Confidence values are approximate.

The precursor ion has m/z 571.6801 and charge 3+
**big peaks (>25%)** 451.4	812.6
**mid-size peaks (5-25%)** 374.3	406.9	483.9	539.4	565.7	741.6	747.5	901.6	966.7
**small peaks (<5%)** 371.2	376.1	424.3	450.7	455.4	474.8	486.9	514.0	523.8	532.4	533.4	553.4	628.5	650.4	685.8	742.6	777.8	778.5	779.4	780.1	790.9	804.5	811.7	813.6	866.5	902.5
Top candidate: (+229.16)-LTLALAPGPPPPPSR, 0.99
Mods: a TMT 6/10/11-plex tag on the N-terminus
Chemical formula: C77[13C]4H134N19[15N]O20
Monoisotopic mass: 1712.0188 Da
Error: -0.2 ppm
Share of listed intensity explained: 83%
Cleavages seen: 6 of 14
Protein: Proline-rich protein 36 (PRR36, Q9H6K5)
Taxon: Homo sapiens
Peak identities: 374.3 (y7^2), 406.9 (b6^2), 451.4 (y9^2), 483.9 (b8^2), 486.9 (y10^2), 539.4 (b3-H2O), 628.5 (b4), 650.4 (y6), 741.6 (b5), 742.6 (b5+i), 747.5 (y7), 804.5 (y8), 812.6 (b6), 813.6 (b6+i), 901.6 (y9), 902.5 (y9+i), 966.7 (b8)

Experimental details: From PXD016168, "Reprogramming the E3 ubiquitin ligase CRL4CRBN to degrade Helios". Biological source: Homo sapiens. Conditions of this sample: run type: fraction series; strain: Jurkat; material: cells; health: T-cell acute lymphoblastic leukemia cell line; time: 4 hours; tmt channels: vehicle (DMSO) x3, ALV1 1 µM, ALV2 1 µM; fraction: 16. The enzyme used for digestion was trypsin. Spectra from Orbitrap Fusion Lumos, fragmentation method CID. MS2 resolution: low (0.5 m/z tolerance).